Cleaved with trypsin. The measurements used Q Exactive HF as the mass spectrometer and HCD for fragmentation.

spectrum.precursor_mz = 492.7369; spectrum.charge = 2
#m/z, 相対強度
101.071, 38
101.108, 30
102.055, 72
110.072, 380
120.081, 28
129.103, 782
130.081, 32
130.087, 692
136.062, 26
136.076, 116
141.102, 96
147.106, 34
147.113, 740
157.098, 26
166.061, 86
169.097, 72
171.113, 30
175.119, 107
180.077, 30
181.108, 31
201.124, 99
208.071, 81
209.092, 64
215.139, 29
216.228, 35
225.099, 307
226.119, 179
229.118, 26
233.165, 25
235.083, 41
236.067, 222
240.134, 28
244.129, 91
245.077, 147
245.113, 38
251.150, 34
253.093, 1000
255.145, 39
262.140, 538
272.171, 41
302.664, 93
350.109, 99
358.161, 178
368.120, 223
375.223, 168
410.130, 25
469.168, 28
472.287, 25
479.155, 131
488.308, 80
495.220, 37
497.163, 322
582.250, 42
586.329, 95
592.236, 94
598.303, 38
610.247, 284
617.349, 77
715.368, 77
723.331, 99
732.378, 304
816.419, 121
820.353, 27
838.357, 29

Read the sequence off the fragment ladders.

With m/z 492.7369 and charge 2+, the precursor has a neutral mass of 983.459 Da.

y ions, from the C-terminus, starting at water plus a proton (19.018):
y1 147.113: +128.095 = K
y2 262.140: +115.027 = D
y3 375.223: +113.083 = L/I
y4 488.308: +113.085 = L/I
y5 617.349: +129.041 = E
y6 732.378: +115.029 = D
Subtract the last y ion from the whole peptide (MH+): 252.09 = a gap consistent with D + H

Take a proton (1.007) as the start and read the b series from the N-terminus:
b2 253.093: +252.086 = a gap consistent with D + H
b3 368.120: +115.027 = D
b4 497.163: +129.043 = E
b5 610.247: +113.084 = L/I
b6 723.331: +113.084 = L/I
b7 838.357: +115.026 = D
Subtract the last b ion from the whole peptide (MH+, less water): 128.10 = K

So far the sequence reads {252.086}DELLDK, with masses in place of the unread parts. L = Leu or Ile.

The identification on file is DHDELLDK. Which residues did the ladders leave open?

- DH: calculated 252.086, observed 252.086
Calculated mass 983.456 Da; observed 983.459 Da.

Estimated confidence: high, 99%
Fragment ions: 253.093 b2, 129.103 y1-H2O, 147.113 y1, 130.087 y1-NH3, 262.140 y2, 110.072 immonium H, 497.163 b4, 225.099 a2, 732.378 y6, 610.247 b5, 368.120 b3, 358.161 internal DEL, 375.223 y3, 245.077 internal DE, 479.155 b4-H2O, 723.331 b6, 201.124 internal LD-CO, 350.109 b3-H2O, 592.236 b5-H2O, 244.129 y2-H2O, 488.308 y4, 617.349 y5, 102.055 immonium E, 582.250 a5, 235.083 b2-H2O, 245.113 y2-NH3, 495.220 internal HDEL, 101.108 immonium K, 838.357 b7, 469.168 a4, 820.353 b7-H2O, 229.118 internal LD